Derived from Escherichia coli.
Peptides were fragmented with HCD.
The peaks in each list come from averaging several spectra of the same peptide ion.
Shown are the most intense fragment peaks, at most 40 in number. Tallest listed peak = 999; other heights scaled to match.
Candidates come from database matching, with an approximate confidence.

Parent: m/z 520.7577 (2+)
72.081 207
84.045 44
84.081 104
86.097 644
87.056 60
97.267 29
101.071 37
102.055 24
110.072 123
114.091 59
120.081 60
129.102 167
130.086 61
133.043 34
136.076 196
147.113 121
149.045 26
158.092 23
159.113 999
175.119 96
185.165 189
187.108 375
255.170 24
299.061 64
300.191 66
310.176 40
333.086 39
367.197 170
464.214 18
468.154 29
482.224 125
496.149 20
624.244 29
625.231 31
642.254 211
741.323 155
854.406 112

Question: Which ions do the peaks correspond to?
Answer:
  147.113 y1
  310.176 y2
  367.197 y3
  482.224 y4
  642.254 y5
  741.323 y6
  854.406 y7
  187.108 b2
  300.191 b3
  129.102 y1-H2O
  130.086 y1-NH3
  464.214 y4-H2O
  625.231 y5-NH3
  159.113 a2
  333.086 int(C(+57.02)N(+0.98)G)
  496.149 int(C(+57.02)N(+0.98)GY)
  72.081 V immonium
  84.081 K-NH3 immonium
  86.097 L/I immonium
  133.043 C(cam) immonium
  136.076 Y immonium

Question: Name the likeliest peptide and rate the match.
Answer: SVIVC(+57.02)N(+0.98)GYK
Confidence: confident, 99%

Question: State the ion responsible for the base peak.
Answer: m/z 159.113 represents a2, namely the first 2 residues (SV), charge 1+, minus CO.

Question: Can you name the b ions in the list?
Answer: b2 and b3.

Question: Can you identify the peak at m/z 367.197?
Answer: The ion at m/z 367.197 is y3, corresponding to the last 3 residues (GYK), charge 1+.